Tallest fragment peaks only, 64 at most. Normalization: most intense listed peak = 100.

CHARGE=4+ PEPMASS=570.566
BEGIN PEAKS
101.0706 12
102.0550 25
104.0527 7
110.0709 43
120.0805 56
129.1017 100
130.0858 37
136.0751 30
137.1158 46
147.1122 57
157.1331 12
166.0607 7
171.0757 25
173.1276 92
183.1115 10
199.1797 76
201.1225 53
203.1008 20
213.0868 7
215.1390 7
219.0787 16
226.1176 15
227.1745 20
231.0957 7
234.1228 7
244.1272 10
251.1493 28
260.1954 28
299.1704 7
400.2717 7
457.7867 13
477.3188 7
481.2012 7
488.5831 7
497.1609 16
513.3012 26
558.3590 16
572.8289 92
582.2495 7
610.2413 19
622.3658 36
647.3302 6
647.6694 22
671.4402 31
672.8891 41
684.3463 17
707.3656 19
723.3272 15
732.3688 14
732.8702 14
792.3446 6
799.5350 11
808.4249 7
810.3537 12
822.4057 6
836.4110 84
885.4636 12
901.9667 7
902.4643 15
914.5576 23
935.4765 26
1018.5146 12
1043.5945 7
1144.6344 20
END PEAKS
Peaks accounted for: 147.1122 (y1 +K) | 260.1954 (y2 +I) | 558.3590 (y5 +NAL) | 671.4402 (y6 +I) | 799.5350 (y7 +K) | 400.2717 (y7(2+)) | 914.5576 (y8 +D) | 457.7867 (y8(2+)) | 1043.5945 (y9 +E) | 572.8289 (y10(2+) +T) | 622.3658 (y11(2+) +V) | 672.8891 (y12(2+) +T) | 901.9667 (y16(2+)) | 647.3302 (y17(3+) +H) | 227.1745 (b2 +LI) | 477.3188 (b4 +LH) | 707.3656 (b6 +DD) | 836.4110 (b7 +E) | 935.4765 (b8 +V) | 129.1017 (y1-H2O) | 130.0858 (y1-NH3) | 513.3012 (y9-H2O(2+)) | 1018.5146 (b9-H2O) | 199.1797 (a2) | 173.1276 (int VT-CO) | 183.1115 (int VT-H2O) | 201.1225 (int VT) | 203.1008 (int TE-CO) | 213.0868 (int TE-H2O) | 231.0957 (int TE) | 244.1272 (int DK) | 251.1493 (int LH) | 299.1704 (int INA) | 481.2012 (int LHDD) | 497.1609 (int HDDE) | 102.0550 (imm E) | 110.0709 (imm H) | 902.4643 (y16(2+) M+1)
Proposed sequence: LILHDDEVTVTEDKINALIK [99%]
Modifications: none
Backbone bonds with an ion: 15 of 19
Protein: Large ribosomal subunit protein P1 (RPLP1, P05386)
Species: Homo sapiens
Order taken from the database: N16-L18

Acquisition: Species of origin: Homo sapiens. SILAC-labelled cell lysates mixed, limited proteolysis with proteinase K followed by trypsin (double digestion) or trypsin only (single digestion); bottom-up LC-MS/MS on a Q Exactive, three technical injections per biological replicate. Sample conditions: material: cell lysate; method: SILAC, Q Exactive; silac pair: MCF-10A vs MCF-7. Method used for fragmentation: HCD.